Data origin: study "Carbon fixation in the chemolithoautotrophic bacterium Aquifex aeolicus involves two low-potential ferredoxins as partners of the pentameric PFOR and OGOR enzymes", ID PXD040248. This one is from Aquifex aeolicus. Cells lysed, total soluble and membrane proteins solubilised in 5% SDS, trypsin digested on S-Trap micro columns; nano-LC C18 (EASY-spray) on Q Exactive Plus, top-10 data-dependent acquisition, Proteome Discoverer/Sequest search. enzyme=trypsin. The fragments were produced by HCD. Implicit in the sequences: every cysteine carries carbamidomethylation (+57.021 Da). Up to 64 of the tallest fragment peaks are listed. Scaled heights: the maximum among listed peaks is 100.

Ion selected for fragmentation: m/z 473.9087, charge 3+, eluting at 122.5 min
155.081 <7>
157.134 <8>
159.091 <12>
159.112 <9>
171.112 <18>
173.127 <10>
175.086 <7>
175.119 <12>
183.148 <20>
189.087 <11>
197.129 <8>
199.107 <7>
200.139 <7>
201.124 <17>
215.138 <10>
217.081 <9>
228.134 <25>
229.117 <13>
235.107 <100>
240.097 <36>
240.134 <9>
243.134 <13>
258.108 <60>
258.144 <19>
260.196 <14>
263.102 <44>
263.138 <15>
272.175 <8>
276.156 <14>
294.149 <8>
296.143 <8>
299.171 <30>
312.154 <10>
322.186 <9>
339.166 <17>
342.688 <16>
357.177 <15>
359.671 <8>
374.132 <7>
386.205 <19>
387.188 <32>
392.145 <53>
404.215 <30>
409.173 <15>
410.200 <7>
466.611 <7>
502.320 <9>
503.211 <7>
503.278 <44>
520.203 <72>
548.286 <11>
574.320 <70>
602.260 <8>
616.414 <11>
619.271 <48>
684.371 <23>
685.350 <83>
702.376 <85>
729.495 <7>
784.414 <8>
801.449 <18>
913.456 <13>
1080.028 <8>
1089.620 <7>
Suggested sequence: DFEQVVQAVQEK [almost certain, 99%]
Modified residues: none; Molecular formula: C62H98N16O22; Calculated monoisotopic mass: 1418.7042 Da; Intensity explained: 73%; Cleavages seen: 9 of 11; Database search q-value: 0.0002; Protein: DUF302 domain-containing protein (aq_598, O66857); Position in protein: 13-24; Taxon: Aquifex aeolicus; Observed mass: 1418.704 Da
Labelled peaks: 171.11: int(AV) | 200.14: int(QV-CO) | 228.13: int(QV) | 235.11: a(2) | 240.10: int(EQ-H2O) | 258.11: int(EQ) | 258.14: y(2)-H2O | 263.10: b(2) | 276.16: y(2) | 299.17: int(VQA) | 339.17: int(EQV-H2O) | 342.69: y(6)-H2O++ | 357.18: int(EQV) | 374.13: b(3)-H2O | 386.21: y(3)-H2O | 387.19: y(3)-NH3 | 392.15: b(3) | 404.22: y(3) | 503.28: y(4) | 520.20: b(4) | 574.32: y(5) | 619.27: b(5) | 684.37: y(6)-H2O | 685.35: y(6)-NH3 | 702.38: y(6) | 784.41: y(7)-NH3 | 801.45: y(7)